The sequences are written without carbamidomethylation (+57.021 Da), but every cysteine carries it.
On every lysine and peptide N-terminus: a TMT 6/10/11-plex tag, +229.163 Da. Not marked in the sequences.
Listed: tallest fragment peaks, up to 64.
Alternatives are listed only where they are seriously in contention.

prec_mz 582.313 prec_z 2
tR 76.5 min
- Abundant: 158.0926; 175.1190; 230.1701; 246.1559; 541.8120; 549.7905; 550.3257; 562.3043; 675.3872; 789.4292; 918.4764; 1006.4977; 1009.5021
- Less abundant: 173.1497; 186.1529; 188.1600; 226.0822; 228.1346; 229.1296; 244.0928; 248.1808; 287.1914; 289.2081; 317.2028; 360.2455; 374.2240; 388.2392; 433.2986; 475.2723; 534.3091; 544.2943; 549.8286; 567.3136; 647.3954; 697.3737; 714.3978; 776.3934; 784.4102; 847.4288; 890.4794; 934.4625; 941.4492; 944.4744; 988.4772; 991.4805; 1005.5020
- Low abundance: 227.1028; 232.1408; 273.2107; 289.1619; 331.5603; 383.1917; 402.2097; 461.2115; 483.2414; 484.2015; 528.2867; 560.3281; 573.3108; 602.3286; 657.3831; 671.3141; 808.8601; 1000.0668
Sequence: SASSINEAR
Match confidence: 0.99
PTMs: only the fixed ones | Monoisotopic mass: 1162.6145 Da | Cleavages seen: 8 of 8 | Measured neutral mass: 1162.611 Da | Cleavage: one end was not made by the enzyme | Order not shown by the fragments: none
Interpreted peaks: {"246.1559": "y2", "175.1190": "y1", "230.1701": "whole tag", "562.3043": "b4", "789.4292": "b6", "675.3872": "b5", "918.4764": "b7", "158.0926": "y1-17", "544.2943": "b4-18", "229.1296": "y2-17", "475.2723": "b3", "890.4794": "a7", "847.4288": "y8", "388.2392": "b2", "534.3091": "a4", "776.3934": "y7", "317.2028": "b1", "244.0928": "internal NE", "647.3954": "a5", "289.2081": "a1", "228.1346": "internal IN", "226.0822": "internal NE-18", "360.2455": "a2", "573.3108": "prec-18^2+", "657.3831": "b5-18", "602.3286": "y5"}

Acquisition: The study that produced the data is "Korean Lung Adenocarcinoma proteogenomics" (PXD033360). Source species: Homo sapiens. Sample conditions: material: lung tissue; clinical group: never-smoker lung adenocarcinoma without EGFR or ALK alteration; extract: tryptic peptides, high-pH reversed-phase fraction, global proteome; fraction: 19. Digested with trypsin. For these measurements the instrument was Q Exactive and fragmentation was done by HCD.